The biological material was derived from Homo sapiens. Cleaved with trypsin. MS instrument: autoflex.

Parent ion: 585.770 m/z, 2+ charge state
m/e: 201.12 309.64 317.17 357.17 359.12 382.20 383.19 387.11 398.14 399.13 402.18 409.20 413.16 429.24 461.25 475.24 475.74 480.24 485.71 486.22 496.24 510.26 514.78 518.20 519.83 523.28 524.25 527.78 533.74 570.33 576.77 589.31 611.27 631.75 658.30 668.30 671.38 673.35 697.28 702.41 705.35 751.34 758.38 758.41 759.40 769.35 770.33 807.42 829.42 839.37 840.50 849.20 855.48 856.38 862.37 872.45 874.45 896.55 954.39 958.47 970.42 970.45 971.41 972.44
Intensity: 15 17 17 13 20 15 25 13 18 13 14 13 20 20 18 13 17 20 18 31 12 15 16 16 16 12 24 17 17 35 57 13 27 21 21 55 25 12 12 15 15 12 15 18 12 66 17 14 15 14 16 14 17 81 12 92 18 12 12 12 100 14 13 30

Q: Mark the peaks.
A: 201.12 = b2 | 485.71 = y9^2+ | 486.22 = b5-NH3 | 524.25 = y4 | 533.74 = y10-NH3^2+ | 570.33 = y6-H3PO4 | 576.77 = p-H2O^2+ | 611.27 = y5 | 668.30 = y6 | 671.38 = y7-H3PO4 | 751.34 = y7-H2O | 758.41 = y8-H3PO4 | 769.35 = y7 | 856.38 = y8 | 872.45 = y9-H3PO4 | 970.42 = y9

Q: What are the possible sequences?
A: SLNSTGSLS[Phospho]PK
Chance of being right: 95%

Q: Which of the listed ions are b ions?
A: b2.

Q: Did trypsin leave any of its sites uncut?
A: No missed sites.